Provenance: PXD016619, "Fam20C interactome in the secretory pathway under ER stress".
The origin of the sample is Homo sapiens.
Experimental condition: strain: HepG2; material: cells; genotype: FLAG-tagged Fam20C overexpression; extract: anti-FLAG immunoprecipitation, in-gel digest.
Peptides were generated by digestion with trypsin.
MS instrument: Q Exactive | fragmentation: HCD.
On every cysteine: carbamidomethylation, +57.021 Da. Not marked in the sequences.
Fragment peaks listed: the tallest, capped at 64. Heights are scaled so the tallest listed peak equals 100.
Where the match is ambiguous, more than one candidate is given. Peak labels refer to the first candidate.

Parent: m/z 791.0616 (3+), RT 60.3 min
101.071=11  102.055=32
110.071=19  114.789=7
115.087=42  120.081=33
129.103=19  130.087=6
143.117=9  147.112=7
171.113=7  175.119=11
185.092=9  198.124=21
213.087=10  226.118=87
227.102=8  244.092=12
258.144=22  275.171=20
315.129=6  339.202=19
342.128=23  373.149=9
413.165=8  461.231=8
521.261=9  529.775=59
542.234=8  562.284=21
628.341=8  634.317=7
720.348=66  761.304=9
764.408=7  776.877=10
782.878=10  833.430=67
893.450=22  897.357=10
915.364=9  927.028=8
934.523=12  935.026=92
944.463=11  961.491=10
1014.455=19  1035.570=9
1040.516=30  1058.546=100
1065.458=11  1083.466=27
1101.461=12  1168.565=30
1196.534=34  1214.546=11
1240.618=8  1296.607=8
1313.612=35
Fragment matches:
101.071 → imm. Q
102.055 → a1
110.071 → imm. H
120.081 → imm. F
129.103 → y1-H2O
130.087 → y1-NH3
147.112 → y1
198.124 → internal-PQ-CO
226.118 → internal-PQ
244.092 → b2
258.144 → y2-NH3
275.171 → y2
315.129 → internal-GEQ
339.202 → internal-PQL
373.149 → b3-H2O
461.231 → y4
521.261 → y10-NH3(2+)
529.775 → y10(2+)
542.234 → b9-H2O(2+)
562.284 → y5
720.348 → y7
761.304 → b6-NH3
833.430 → y8
897.357 → b7-H2O
915.364 → b7
944.463 → y9-NH3
961.491 → y9
1014.455 → b8
1040.516 → y10-H2O
1058.546 → y10
1083.466 → b9-H2O
1101.461 → b9
1196.534 → b10-H2O
1214.546 → b10
1296.607 → b11-NH3
1313.612 → b11
Putative IDs:
* ENFCNIHVSLVPQLSATGEQK, probability 99%
Modified residues: only the fixed ones; Elemental formula: C102H163N29O34S; Share of listed intensity explained: 71%; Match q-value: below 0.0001; Observed mass: 2370.163 Da; Stretches of unproven order: E1-N2, F3-H7, S15-A16, G18-E19